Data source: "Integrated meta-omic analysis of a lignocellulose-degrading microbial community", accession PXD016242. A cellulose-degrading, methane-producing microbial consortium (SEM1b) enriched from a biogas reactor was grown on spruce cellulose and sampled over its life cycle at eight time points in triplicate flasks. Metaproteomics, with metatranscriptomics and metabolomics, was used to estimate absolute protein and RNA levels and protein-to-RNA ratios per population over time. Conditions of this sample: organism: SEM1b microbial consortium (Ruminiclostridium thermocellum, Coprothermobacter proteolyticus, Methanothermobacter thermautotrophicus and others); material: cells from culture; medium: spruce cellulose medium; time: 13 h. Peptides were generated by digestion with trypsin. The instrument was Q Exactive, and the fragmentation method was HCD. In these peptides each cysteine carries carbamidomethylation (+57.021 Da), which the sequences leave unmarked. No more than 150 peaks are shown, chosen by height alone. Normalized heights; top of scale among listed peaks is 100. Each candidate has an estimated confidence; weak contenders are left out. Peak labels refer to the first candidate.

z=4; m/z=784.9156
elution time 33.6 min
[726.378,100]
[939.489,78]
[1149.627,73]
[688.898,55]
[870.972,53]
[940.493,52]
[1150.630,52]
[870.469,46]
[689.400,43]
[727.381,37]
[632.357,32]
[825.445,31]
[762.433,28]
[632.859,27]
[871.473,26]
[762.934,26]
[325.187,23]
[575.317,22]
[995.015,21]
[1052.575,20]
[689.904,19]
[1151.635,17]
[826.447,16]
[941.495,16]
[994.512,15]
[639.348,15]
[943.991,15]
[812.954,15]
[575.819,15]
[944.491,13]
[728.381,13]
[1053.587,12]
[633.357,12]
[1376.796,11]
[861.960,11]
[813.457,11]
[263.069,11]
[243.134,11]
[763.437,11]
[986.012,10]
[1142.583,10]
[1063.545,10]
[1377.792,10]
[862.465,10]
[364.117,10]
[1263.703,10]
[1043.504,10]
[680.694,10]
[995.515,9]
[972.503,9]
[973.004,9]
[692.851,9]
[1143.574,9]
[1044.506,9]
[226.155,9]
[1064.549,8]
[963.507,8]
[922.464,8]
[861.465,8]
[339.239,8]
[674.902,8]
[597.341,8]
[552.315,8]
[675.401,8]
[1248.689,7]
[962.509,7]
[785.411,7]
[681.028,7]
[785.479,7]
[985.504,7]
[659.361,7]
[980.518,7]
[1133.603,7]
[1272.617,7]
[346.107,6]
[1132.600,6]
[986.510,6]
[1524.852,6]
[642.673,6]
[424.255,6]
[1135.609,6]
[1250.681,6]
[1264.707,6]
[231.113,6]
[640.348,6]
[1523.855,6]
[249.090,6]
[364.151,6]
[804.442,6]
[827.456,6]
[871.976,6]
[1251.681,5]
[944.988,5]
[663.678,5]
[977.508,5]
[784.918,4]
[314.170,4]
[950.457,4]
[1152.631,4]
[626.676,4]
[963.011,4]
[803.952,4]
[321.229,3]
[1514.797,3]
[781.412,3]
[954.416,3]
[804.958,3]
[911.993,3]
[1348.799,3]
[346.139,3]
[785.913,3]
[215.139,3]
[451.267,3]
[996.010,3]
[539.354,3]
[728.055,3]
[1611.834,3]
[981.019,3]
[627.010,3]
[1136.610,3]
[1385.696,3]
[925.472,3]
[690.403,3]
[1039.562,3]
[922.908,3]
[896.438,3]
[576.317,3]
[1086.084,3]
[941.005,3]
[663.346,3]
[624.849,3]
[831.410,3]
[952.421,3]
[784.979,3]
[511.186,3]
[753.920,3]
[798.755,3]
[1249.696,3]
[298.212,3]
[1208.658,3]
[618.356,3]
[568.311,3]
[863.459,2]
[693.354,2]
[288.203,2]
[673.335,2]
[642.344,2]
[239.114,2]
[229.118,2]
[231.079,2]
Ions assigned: 215.139 internal-IT, 226.155 b2, 231.079 internal-M[Oxidation]T-H2O, 249.090 internal-M[Oxidation]T, 263.069 internal-DM[Oxidation], 288.203 y2, 314.170 internal-EAI, 321.229 b3-H2O, 325.187 internal-PIN, 339.239 b3, 346.107 internal-TDM[Oxidation]-H2O, 346.139 internal-FTD-H2O, 364.117 internal-TDM[Oxidation], 364.151 internal-FTD, 424.255 internal-PINV, 451.267 y3, 511.186 internal-FTDM[Oxidation], 539.354 b5, 552.315 y4, 575.317 y10 2+, 575.819 y10 2+ 13C, 576.317 y10 2+ 13C2, 632.357 b12 2+, 632.859 b12 2+ 13C, 633.357 b12 2+ 13C2, 639.348 y5, 640.348 y5 13C, 663.346 b18 3+, 663.678 b18 3+ 13C, 688.898 b13 2+, 689.400 b13 2+ 13C, 689.904 b13 2+ 13C2, 690.403 b13 2+ 13C3, 726.378 y6, 727.381 y6 13C, 728.381 y6 13C2, 753.920 b14-NH3 2+, 762.433 b14 2+, 762.934 b14 2+ 13C, 763.437 b14 2+ 13C2, 784.918 precursor 4+, 803.952 b15-H2O 2+, 804.442 b15-NH3 2+, 812.954 b15 2+, 813.457 b15 2+ 13C, 825.445 y7, 826.447 y7 13C, 827.456 y7 13C2, 861.465 b16-H2O 2+, 861.960 b16-NH3 2+, 862.465 b16-NH3 2+ 13C, 870.469 b16 2+, 870.972 b16 2+ 13C, 871.473 b16 2+ 13C2, 871.976 b16 2+ 13C3, 922.464 y8-NH3, 939.489 y8, 940.493 y8 13C, 941.495 y8 13C2, 943.991 b17 2+, 944.491 b17 2+ 13C, 944.988 b17 2+ 13C2, 985.504 b18-H2O 2+, 986.012 b18-H2O 2+ 13C, 986.510 b18-H2O 2+ 13C2, 994.512 b18 2+, 995.015 b18 2+ 13C, 995.515 b18 2+ 13C2, 996.010 b18 2+ 13C3, 1052.575 y9, 1053.587 y9 13C, 1132.600 y10-NH3, 1133.603 y10-NH3 13C, 1149.627 y10, 1150.630 y10 13C, 1151.635 y10 13C2, 1152.631 y10 13C3, 1250.681 y11, 1251.681 y11 13C, 1263.703 b12, 1264.707 b12 13C, 1348.799 a13, 1376.796 b13, 1377.792 b13 13C, 1523.855 b14, 1524.852 b14 13C
Match: KPITVARPEAEAIFTDM[Oxidation]TPINVSSTYIR
How sure: 99%
Elemental formula: C139H226N36O44S
Calculated monoisotopic mass: 3135.6274 Da
Precursor error: +1.9 ppm
Intensity explained: 81%
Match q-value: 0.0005
Protein: Probable nicotinate-nucleotide adenylyltransferase (nadD, B5Y804)
Residues: 137-164
Protein's organism: Coprothermobacter proteolyticus
Precursor neutral mass: 3135.633 Da
Order not shown by the fragments: K1-P2, T4-V5, A6-A12, I27-R28